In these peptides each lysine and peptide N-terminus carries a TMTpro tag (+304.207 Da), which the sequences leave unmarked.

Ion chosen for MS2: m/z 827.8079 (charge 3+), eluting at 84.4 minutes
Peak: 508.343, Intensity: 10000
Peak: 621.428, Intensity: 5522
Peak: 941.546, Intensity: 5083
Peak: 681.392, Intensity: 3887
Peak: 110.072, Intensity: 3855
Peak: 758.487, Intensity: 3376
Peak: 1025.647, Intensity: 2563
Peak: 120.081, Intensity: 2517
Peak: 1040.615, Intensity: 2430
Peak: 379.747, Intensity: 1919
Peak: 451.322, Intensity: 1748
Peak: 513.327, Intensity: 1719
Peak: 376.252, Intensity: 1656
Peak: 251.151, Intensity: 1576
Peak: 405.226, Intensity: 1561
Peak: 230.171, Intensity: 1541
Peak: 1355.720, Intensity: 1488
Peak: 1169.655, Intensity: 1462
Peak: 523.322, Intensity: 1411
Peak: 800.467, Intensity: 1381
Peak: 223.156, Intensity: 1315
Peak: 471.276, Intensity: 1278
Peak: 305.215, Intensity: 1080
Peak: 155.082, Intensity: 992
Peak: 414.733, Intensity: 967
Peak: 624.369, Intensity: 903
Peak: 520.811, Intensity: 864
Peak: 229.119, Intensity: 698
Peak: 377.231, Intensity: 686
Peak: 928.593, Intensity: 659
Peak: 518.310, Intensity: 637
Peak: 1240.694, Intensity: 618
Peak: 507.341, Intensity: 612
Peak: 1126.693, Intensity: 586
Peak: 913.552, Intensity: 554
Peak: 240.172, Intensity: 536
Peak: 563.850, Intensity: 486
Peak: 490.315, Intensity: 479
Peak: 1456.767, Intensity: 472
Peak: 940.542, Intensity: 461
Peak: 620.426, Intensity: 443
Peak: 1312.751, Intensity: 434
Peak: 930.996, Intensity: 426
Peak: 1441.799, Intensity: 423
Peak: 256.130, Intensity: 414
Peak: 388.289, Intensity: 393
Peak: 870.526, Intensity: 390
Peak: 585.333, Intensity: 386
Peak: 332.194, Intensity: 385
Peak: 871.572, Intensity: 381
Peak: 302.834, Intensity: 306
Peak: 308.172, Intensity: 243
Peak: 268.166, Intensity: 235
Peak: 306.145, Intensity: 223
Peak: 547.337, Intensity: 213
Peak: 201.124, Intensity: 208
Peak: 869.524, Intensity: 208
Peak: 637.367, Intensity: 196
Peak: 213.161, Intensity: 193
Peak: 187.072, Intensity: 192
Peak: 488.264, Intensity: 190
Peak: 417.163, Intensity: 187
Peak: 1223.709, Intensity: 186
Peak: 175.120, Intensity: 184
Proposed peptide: AFTGFIVEADTPGIHIGK [almost certain]
Mods: only the fixed ones
Molecular formula: C103[13C]14H183N23[15N]4O31
Calculated mass: 2480.3924 Da
Mass error: +3.8 ppm
Backbone bonds with an ion: 16 of 17
Taxon: Mus musculus
Fragment assignments: 451.32 y1; 508.34 y2; 621.43 y3; 758.49 y4; 379.75 y4++; 871.57 y5; 928.59 y6; 1025.65 y7; 513.33 y7++; 1126.69 y8; 563.85 y8++; 1312.75 y10; 1441.80 y11; 376.25 b1; 523.32 b2; 624.37 b3; 681.39 b4; 941.55 b6; 1040.62 b7; 1169.66 b8; 1240.69 b9; 1355.72 b10; 1456.77 b11; 931.00 b15++; 1223.71 y9-H2O; 913.55 a6; 155.08 internal PG; 187.07 internal AD; 201.12 internal VE-CO; 213.16 internal IV; 223.16 internal IH-CO; 229.12 internal VE; 251.15 internal IH; 256.13 internal TPG; 268.17 internal PGI; 306.15 internal FTG; 308.17 internal GIH; 405.23 internal PGIH; 417.16 internal EADT; 518.31 internal PGIHI; 110.07 imm(H); 120.08 imm(F); 305.22 tag ion

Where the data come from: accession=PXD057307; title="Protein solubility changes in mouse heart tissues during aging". Material from Mus musculus was analysed. Conditions of this sample: material: heart tissue; fraction: 31. Cleaved with trypsin. Fragmentation by HCD; spectra measured on Q Exactive HF.